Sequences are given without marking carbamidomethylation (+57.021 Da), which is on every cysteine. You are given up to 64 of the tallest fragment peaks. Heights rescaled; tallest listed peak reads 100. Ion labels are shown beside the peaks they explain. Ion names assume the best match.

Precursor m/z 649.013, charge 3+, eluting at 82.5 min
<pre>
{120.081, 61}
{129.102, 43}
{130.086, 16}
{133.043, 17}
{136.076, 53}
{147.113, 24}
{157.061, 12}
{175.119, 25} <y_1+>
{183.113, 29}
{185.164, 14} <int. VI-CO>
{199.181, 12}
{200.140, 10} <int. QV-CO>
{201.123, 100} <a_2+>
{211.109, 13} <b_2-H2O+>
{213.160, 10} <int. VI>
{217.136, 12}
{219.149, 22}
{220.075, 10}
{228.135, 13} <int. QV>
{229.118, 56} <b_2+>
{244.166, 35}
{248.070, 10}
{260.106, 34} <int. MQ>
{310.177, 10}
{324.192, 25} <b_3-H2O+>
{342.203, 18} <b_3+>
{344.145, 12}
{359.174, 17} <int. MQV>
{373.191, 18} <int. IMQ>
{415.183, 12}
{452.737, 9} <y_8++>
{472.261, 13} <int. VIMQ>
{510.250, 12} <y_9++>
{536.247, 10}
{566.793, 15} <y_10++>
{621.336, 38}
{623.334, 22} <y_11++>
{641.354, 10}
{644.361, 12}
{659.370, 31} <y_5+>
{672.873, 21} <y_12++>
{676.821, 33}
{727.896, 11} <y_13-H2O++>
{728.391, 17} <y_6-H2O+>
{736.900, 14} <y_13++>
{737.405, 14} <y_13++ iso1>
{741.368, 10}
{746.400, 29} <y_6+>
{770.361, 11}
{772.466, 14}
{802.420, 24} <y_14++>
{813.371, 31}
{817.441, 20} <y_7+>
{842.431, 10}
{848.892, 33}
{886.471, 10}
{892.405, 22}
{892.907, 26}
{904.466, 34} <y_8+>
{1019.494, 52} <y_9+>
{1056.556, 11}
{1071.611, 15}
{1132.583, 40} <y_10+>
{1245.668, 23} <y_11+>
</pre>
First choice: EVIMQVLLDSASPMQKR
Confidence in the match: firm
Calculated mass: 1944.0173 Da
Bonds covered: 12 of 16
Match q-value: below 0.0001
Measured neutral mass: 1944.017 Da

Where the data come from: Biological source: Dicentrarchus labrax. Sample details: material: blood serum. The proteins had been digested by trypsin. Recorded on Orbitrap Exploris 480.